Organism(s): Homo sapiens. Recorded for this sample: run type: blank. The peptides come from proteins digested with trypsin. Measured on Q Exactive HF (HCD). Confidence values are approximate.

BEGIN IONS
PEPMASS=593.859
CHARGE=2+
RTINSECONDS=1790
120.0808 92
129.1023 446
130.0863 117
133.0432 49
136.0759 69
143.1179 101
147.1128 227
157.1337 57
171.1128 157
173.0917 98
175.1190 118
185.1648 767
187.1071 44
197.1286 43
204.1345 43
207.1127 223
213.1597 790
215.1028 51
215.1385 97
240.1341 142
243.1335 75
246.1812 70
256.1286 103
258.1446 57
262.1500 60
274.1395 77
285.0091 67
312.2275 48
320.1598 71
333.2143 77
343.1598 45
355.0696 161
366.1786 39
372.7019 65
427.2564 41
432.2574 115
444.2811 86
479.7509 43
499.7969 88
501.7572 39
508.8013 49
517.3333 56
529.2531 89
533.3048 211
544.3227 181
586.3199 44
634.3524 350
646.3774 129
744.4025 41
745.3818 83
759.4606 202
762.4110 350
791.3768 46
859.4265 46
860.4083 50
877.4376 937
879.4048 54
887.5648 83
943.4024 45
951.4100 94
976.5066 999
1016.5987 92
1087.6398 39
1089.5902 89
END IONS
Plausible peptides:
  VAEKLEALSVK, probability 99%
Molecular formula: C53H95N13O17
Bonds covered: 9 of 10
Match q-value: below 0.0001
Protein match: Ran-specific GTPase-activating protein (RANBP1, P43487)
Protein's organism: Homo sapiens
Residues the ladder does not order: A7-L8
Fragment matches:
129.1023,y1-H2O
130.0863,y1-NH3
143.1179,a2
147.1128,y1
171.1128,b2
246.1812,y2
333.2143,y3
444.2811,y8++
499.7969,y9-H2O++
508.8013,y9++
517.3333,y5
544.3227,y10++
646.3774,y6
759.4606,y7
1016.5987,y9
1087.6398,y10